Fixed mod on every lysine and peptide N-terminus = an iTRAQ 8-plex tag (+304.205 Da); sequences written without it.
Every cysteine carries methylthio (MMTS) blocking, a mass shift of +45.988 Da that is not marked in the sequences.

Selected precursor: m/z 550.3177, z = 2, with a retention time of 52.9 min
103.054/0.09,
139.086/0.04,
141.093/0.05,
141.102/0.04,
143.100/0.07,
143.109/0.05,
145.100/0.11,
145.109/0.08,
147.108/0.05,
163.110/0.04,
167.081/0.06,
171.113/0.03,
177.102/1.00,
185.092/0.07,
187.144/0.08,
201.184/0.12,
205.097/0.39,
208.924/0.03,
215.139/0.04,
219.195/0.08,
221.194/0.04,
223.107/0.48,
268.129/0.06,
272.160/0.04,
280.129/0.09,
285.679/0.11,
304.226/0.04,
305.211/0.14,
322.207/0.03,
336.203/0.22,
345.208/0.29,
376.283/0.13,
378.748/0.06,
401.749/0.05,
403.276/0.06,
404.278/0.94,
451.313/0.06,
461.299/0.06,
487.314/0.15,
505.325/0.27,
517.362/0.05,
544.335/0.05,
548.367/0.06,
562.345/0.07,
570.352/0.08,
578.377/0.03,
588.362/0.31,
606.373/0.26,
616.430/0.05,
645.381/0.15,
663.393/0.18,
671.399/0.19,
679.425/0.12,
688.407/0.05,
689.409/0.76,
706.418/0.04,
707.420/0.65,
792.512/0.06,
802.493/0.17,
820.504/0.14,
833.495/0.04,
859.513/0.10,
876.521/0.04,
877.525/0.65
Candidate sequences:
1. VTTTIGFG 99%
Modified residues: only the fixed ones; Elemental formula: C43[13C]7H82N11[15N]O15; Calculated monoisotopic mass: 1098.6228 Da; Mass error: -1.8 ppm; Share of listed intensity explained: 59%; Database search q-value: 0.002; Termini: one end was not made by the enzyme; Stretches of unproven order: F7-G8
Assigned peaks: int. IG at 171.113 | int. TI-CO at 187.144 | y2-H2O at 205.097 | int. TI at 215.139 | y2 at 223.107 | int. TIG at 272.160 | y3 at 280.129 | cleaved tag at 305.211 | a1 at 376.283 | b1 at 404.278 | b2-H2O at 487.314 | b2 at 505.325 | a3 at 578.377 | b3-H2O at 588.362 | b3 at 606.373 | a4 at 679.425 | b4-H2O at 689.409 | b4 at 707.420 | a5 at 792.512 | b5-H2O at 802.493 | b5 at 820.504 | b6-H2O at 859.513 | b6 at 877.525

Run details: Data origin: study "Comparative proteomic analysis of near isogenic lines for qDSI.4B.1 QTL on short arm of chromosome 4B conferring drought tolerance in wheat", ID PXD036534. Sample from Triticum aestivum. Near-isogenic wheat lines differing at the drought tolerance QTL qDSI.4B.1 on chromosome 4BS (tolerant versus susceptible isolines) were grown under well-watered or drought stress conditions, and flag leaves were sampled 7 days after anthesis. Leaf proteomes were compared by iTRAQ 8-plex labelling to find proteins behind the tolerance, with three biological replicates. For digestion, trypsin was used. The data come from Q Exactive HF.